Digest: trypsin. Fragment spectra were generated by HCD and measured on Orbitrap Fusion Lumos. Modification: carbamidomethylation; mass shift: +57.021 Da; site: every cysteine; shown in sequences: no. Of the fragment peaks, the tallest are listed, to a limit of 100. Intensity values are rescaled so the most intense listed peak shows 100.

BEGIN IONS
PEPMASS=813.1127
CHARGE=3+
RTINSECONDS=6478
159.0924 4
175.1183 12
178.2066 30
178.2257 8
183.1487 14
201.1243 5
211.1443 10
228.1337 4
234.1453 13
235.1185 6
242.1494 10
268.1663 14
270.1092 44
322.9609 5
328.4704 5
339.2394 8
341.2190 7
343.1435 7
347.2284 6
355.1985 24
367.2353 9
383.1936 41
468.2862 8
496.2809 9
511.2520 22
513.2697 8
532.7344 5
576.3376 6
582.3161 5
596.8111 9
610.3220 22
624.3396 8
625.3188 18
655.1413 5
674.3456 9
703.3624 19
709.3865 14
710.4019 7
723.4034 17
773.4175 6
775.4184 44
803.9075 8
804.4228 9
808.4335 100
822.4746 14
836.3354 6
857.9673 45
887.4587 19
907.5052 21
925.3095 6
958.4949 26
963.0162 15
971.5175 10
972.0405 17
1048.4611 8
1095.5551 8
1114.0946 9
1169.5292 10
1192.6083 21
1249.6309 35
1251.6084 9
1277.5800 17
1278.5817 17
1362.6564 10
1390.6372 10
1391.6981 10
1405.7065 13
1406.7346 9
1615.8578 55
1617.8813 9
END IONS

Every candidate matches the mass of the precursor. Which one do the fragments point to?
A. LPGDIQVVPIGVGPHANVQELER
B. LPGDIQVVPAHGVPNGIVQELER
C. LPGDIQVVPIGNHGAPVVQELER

A
Series b and y, matched ions: 24 for A, 16 for B and 18 for C.

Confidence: 0.99
Interpreted peaks:
ion	m/z
y15++	808.4335
y15	1615.8578
y16++	857.9673
y22+++	775.4184
internal PGD	270.1092
b4	383.1936
y11	1249.6309
y8	958.4949
a4	355.1985
internal PGDIQ	511.2520
internal PGDIQV	610.3220
y17++	907.5052
y10	1192.6083
y13++	703.3624
y7	887.4587
y11++	625.3188
b7	723.4034
y18-NH3++	963.0162
a2	183.1487
b8	822.4746
b3	268.1663
y13	1405.7065
y1	175.1183
b2	211.1443
internal IQ	242.1494
internal VPIG	367.2353
y21++	1114.0946
y10++	596.8111
b5	496.2809
y5	674.3456
y9	1095.5551
b6	624.3396
a5	468.2862
internal IQV	341.2190
internal PH	235.1185
y6	773.4175
internal QV	228.1337